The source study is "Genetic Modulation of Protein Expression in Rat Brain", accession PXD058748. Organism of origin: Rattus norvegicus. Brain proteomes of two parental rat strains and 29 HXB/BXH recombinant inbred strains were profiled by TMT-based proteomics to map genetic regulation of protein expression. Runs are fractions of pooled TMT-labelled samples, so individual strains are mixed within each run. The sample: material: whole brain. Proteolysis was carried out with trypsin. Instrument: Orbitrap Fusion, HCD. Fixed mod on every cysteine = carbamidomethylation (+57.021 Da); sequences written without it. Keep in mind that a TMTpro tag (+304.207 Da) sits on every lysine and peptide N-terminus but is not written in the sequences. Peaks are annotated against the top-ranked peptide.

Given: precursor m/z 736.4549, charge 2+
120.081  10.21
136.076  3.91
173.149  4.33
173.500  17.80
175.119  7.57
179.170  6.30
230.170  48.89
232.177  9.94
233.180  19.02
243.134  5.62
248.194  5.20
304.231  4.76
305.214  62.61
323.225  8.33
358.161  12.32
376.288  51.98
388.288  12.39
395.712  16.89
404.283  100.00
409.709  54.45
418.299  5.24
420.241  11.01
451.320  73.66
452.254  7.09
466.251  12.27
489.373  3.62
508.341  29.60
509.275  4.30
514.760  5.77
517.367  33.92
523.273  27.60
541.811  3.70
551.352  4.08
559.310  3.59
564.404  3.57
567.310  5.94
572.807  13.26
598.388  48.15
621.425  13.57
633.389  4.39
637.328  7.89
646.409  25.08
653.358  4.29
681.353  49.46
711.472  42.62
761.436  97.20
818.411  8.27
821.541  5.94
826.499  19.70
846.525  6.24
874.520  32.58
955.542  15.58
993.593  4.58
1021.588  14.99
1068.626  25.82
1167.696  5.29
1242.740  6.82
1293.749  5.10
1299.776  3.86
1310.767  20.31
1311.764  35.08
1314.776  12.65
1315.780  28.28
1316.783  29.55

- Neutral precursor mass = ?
  The neutral mass is 1470.895 Da, from (m/z − 1.00728) × 2.

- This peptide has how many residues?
  7 residues.

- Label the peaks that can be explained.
  m/z 120.081: F immonium
m/z 243.134: internal LE
m/z 305.214: intact tag
m/z 358.161: internal LED
m/z 376.288: a1+
m/z 404.283: b1+
m/z 451.320: y1+
m/z 489.373: a2+
m/z 517.367: b2+
m/z 564.404: y2+
m/z 646.409: b3+
m/z 711.472: y3+
m/z 761.436: b4+
m/z 826.499: y4+
m/z 955.542: y5+
m/z 993.593: a6+
m/z 1021.588: b6+
m/z 1068.626: y6+

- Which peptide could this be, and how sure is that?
  VLEDFLK (confidence 99%)
Apparently also in the isolation window: DFNHINVELSLLGK (3+, m/z 736.43): y2+ 508.341, b2+ 567.310, y3+ 621.425, b3+ 681.353, b4+ 818.411, y5+ 821.541